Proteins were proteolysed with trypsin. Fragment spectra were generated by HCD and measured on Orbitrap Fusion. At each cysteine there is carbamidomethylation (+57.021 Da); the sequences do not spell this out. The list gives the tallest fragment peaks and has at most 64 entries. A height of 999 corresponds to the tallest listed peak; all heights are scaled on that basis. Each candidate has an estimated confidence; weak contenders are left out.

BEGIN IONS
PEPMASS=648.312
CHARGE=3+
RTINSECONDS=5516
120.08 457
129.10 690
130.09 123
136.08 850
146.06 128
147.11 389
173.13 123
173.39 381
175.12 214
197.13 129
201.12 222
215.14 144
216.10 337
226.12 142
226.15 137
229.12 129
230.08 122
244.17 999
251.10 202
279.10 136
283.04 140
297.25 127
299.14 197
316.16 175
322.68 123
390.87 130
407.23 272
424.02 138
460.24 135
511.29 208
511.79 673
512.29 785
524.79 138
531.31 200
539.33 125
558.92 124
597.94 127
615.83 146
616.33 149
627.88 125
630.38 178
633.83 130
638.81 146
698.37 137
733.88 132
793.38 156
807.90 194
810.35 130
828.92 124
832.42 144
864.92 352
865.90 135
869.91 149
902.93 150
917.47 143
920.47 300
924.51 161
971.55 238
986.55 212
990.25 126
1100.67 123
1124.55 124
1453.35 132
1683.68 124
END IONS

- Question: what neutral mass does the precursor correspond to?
  1941.914 Da, where the mass equals 3 times (m/z − 1.00728).

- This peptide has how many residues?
  It has 17 residues.

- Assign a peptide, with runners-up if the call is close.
  TNNM(ox)AEAFKDADIVYPK
How sure: 99%

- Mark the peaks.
  120.08 immonium F, 129.10 y1-H2O, 130.09 y1-NH3, 136.08 immonium Y, 147.11 y1, 216.10 b2, 226.15 y2-H2O, 244.17 y2, 407.23 y3, 524.79 y9^2, 633.83 y11^2, 698.37 y12^2, 733.88 y13^2, 920.47 y8